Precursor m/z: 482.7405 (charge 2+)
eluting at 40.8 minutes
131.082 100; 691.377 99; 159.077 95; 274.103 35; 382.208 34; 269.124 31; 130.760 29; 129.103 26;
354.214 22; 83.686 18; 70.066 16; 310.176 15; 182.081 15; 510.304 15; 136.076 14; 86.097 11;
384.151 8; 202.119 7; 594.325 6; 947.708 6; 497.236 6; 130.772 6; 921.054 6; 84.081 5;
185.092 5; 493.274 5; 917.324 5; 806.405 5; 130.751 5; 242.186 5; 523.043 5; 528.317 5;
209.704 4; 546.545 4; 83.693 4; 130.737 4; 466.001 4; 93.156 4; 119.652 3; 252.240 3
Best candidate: SADPGNLKY - firm
Modifications: none
Monoisotopic mass: 963.4662 Da
Bonds covered: 5 of 8
Protein: Putative uncharacterized SMG1-like protein (Q6P435)
Protein's organism: Homo sapiens
Measured neutral mass: 963.466 Da
Interpreted peaks:
* 70.066 = imm. P
* 84.081 = imm. K-NH3
* 86.097 = imm. L/I
* 131.082 = a2
* 136.076 = imm. Y
* 159.077 = b2
* 182.081 = y1
* 242.186 = int. LK
* 269.124 = int. PGN
* 274.103 = b3
* 310.176 = y2
* 382.208 = int. PGNL
* 384.151 = int. DPGN
* 510.304 = int. PGNLK
* 594.325 = y5
* 691.377 = y6
* 806.405 = y7

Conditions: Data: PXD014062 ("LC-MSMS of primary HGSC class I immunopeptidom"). Material from Homo sapiens was analysed. Experimental condition: material: ovarian tumor tissue; clinical group: high-grade serous ovarian carcinoma; extract: MHC class I immunoprecipitated peptides (W6/32). The spectra come from peptides that were not subjected to protease digestion. Measurements were performed with Q Exactive HF as the instrument.